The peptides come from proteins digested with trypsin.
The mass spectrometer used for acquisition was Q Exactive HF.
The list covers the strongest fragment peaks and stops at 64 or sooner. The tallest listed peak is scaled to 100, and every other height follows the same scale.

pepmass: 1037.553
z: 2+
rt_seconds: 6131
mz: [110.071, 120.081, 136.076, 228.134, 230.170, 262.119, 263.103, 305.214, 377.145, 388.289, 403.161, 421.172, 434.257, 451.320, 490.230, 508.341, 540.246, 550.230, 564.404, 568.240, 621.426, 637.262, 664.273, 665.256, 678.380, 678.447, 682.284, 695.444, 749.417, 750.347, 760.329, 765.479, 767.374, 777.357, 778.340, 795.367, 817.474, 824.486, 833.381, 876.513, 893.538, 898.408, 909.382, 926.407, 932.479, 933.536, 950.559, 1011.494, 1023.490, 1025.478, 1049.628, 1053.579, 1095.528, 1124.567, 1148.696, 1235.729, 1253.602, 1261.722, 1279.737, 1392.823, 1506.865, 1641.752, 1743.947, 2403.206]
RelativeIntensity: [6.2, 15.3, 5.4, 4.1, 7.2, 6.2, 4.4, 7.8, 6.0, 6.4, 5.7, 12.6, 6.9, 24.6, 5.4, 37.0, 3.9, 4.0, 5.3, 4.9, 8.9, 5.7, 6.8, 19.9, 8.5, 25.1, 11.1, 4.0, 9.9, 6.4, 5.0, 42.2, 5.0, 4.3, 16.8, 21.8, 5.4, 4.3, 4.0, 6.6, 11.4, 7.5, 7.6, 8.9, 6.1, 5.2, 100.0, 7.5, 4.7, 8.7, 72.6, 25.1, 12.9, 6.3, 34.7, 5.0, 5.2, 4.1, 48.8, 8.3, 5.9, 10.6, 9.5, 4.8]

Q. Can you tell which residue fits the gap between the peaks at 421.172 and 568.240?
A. The gap comes to 147.068. The residue that fits is phenylalanine (F), residue mass 147.068.

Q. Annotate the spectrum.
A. y1 (451.32), y2 (508.34), y3 (621.43), y4 (678.45), y5 (765.48), y6 (893.54), y7 (950.56), y8 (1049.63), y9 (1148.70), y10 (1279.74), y11 (1392.82), y12 (1506.87), b4 (421.17), b5 (568.24), b6 (682.28), b7 (795.37), b8 (926.41), b9 (1025.48), y6-NH3 (876.51), y7-NH3 (933.54), y10-H2O (1261.72), b4-H2O (403.16), b5-H2O (550.23), b6-H2O (664.27), b6-NH3 (665.26), b7-H2O (777.36), b7-NH3 (778.34), b8-NH3 (909.38), a5 (540.25), a7 (767.37), a8 (898.41), internal NI (228.13), internal FN (262.12), internal FD (263.10), internal DFN (377.15), internal DFNI (490.23), immonium F (120.08), cleaved tag (305.21)

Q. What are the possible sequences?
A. TGFDFNIMVVGQSGLGK[+304.2071] (very high, 99%)

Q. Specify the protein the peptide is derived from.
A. Neuronal-specific septin-3 (Septin3, Q9WU34), residues 58 to 74; number of other genes with the same peptide: 1.